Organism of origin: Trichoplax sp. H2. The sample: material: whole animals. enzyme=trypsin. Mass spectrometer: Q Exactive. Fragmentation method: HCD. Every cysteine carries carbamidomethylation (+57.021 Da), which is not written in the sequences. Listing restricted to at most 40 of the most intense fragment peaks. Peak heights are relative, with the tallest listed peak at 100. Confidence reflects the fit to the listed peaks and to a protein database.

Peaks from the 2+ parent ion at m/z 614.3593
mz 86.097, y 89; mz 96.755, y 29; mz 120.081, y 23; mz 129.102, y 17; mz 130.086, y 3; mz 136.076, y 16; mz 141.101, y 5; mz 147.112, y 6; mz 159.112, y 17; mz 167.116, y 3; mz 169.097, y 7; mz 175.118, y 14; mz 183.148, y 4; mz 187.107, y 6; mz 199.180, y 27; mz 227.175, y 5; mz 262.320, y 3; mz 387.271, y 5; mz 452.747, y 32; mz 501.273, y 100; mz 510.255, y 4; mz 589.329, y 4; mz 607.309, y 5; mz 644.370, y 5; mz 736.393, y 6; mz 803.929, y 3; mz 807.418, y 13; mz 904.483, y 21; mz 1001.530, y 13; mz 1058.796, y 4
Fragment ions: 175.118 [y1], 387.271 [y3], 589.329 [y5], 736.393 [y6], 904.483 [y8], 452.747 [y8^2], 1001.530 [y9], 501.273 [y9^2], 227.175 [b2], 199.180 [a2], 141.101 [PA-CO internal], 169.097 [PA internal], 86.097 [imm. L/I], 120.081 [imm. F]
Best match: ILPPAFSDIVR
Estimated confidence: almost certain
Modifications: none
Elemental formula: C58H94N14O15
Precursor mass error: +1.4 ppm
Explained intensity: 72%
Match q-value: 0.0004
Protein match: Enoyl reductase (ER) domain-containing protein (TRIADDRAFT_63385, B3S6Q1)
Residues the ladder does not order: P4-A5, S7-D8, I9-V10